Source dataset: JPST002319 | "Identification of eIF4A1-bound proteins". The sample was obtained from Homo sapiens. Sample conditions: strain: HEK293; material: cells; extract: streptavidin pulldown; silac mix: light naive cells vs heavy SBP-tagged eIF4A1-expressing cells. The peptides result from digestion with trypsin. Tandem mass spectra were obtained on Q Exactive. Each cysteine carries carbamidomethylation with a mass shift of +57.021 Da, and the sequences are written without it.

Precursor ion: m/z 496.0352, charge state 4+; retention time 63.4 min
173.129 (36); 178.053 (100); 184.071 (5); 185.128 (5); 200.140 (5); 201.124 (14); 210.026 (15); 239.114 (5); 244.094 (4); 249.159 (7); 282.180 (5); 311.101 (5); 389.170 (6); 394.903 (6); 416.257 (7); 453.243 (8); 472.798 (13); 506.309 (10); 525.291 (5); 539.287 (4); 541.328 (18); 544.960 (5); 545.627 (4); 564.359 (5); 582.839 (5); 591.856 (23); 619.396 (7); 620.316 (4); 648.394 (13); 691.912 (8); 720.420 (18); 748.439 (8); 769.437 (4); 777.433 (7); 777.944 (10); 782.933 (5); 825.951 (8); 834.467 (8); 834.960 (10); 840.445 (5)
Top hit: LSLNNGSITHLVIR(+10.01)PNGR(+10.01) [99%]
Modifications: a heavy SILAC label on R14 and a heavy SILAC label on R18
Molecular formula: C72[13C]12H145N21[15N]8O25
Calculated monoisotopic mass: 1980.1132 Da
Error: -0.7 ppm
Share of listed intensity explained: 46%
Measured neutral mass: 1980.112 Da
Residues whose order the peaks leave open: L1-S2, V12-R14, P15-G17
Peak labels:
173.129 (36) <a2>; 178.053 (100) <none>; 184.071 (5) <none>; 185.128 (5) <y1>; 200.140 (5) <none>; 201.124 (14) <b2>; 210.026 (15) <none>; 239.114 (5) <int(TH)>; 244.094 (4) <none>; 249.159 (7) <none>; 282.180 (5) <none>; 311.101 (5) <none>; 389.170 (6) <none>; 394.903 (6) <y10+++>; 416.257 (7) <y7++>; 453.243 (8) <y4>; 472.798 (13) <y8++>; 506.309 (10) <none>; 525.291 (5) <none>; 539.287 (4) <none>; 541.328 (18) <y9++>; 544.960 (5) <none>; 545.627 (4) <none>; 564.359 (5) <none>; 582.839 (5) <y10-H2O++>; 591.856 (23) <y10++>; 619.396 (7) <none>; 620.316 (4) <none>; 648.394 (13) <y11++>; 691.912 (8) <y12++>; 720.420 (18) <y13++>; 748.439 (8) <none>; 769.437 (4) <none>; 777.433 (7) <y14++>; 777.944 (10) <none>; 782.933 (5) <none>; 825.951 (8) <y15-NH3++>; 834.467 (8) <y15++>; 834.960 (10) <none>; 840.445 (5) <none>